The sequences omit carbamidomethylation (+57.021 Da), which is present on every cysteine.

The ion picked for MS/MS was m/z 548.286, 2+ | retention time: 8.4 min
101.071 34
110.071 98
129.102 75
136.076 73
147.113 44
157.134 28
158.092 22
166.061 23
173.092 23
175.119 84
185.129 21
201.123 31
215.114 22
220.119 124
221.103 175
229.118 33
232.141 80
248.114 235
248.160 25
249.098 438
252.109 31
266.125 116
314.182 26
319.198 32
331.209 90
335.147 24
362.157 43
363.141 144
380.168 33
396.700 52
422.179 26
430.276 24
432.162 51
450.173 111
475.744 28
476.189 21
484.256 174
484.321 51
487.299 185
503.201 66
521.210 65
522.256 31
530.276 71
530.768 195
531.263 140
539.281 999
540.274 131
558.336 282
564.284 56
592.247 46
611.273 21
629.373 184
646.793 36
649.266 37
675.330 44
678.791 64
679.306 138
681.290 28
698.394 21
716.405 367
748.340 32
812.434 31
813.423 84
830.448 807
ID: QHNSAAGVVGR (prob. 0.99)
PTMs: none
Calculated monoisotopic mass: 1094.5581 Da
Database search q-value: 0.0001
Order not shown by the fragments: none
Identified fragments: 101.071 is a1 | 110.071 is imm(H) | 158.092 is y1-NH3 | 175.119 is y1 | 215.114 is y2-NH3 | 232.141 is y2 | 248.114 is b2-H2O | 249.098 is b2-NH3 | 252.109 is internal-HN | 266.125 is b2 | 314.182 is y3-NH3 | 331.209 is y3 | 362.157 is b3-H2O | 363.141 is b3-NH3 | 380.168 is b3 | 430.276 is y4 | 450.173 is b4-NH3 | 475.744 is y10-NH3²⁺ | 484.256 is y10²⁺ | 487.299 is y5 | 521.210 is b5-NH3 | 539.281 is precursor-H2O²⁺ | 558.336 is y6 | 592.247 is b6-NH3 | 629.373 is y7 | 649.266 is b7-NH3 | 698.394 is y8-H2O | 716.405 is y8 | 748.340 is b8-NH3 | 812.434 is y9-H2O | 813.423 is y9-NH3 | 830.448 is y9

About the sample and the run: The digest was prepared with trypsin. The fragmentation method was HCD, and the measurements were made on Orbitrap Exploris 480.